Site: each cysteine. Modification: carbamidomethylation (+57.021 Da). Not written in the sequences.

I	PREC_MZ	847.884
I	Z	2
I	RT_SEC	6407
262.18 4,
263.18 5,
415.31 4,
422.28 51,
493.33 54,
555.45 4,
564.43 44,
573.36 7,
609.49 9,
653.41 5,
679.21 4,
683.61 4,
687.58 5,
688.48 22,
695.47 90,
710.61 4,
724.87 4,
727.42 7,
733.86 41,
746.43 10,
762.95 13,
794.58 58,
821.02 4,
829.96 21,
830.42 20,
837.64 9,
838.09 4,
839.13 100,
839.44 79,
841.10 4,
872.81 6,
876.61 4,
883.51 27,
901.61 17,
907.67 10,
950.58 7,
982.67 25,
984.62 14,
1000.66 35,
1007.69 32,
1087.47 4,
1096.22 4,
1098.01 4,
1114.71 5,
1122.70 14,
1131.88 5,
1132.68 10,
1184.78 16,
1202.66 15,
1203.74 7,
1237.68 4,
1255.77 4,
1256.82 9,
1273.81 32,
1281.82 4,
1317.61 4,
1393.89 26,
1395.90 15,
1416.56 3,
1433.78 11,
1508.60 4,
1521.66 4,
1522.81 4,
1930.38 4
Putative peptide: DIADGTNTLVMAACSR, 0.99
Modified residues: only the fixed ones | Formula: C67H115N21O26S2 | Share of listed intensity explained: 66% | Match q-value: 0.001 | From protein: Quinone interacting membrane bound oxidoreductase, subunit B (qmoB, A0A975GFQ6) | Precursor neutral mass: 1693.753 Da | Residues whose order the peaks leave open: D1-I2, G5-T6, S15-R16
Fragment assignments: 262.18 is y(2)+, 415.31 is b(4)+, 422.28 is y(3)+, 493.33 is y(4)+, 555.45 is b(6)-H2O+, 564.43 is y(5)+, 573.36 is b(6)+, 687.58 is b(7)+, 695.47 is y(6)+, 733.86 is y(14)++, 794.58 is y(7)+, 839.13 is parent-H2O++, 883.51 is b(9)-H2O+, 901.61 is b(9)+, 907.67 is y(8)+, 982.67 is b(10)-H2O+, 1000.66 is b(10)+, 1114.71 is b(11)-NH3+, 1122.70 is y(10)+, 1131.88 is b(11)+, 1184.78 is b(12)-H2O+, 1202.66 is b(12)+, 1203.74 is b(12)+ 13C, 1255.77 is b(13)-H2O+, 1256.82 is b(13)-NH3+, 1273.81 is b(13)+, 1395.90 is y(13)+, 1433.78 is b(14)+

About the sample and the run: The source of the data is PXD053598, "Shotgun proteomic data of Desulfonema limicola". Source organism: Desulfonema limicola str. Jadebusen. Protein digestion was performed with trypsin. The spectra were recorded on Bruker Daltonics amaZon series. MS2 resolution: low (0.5 m/z tolerance).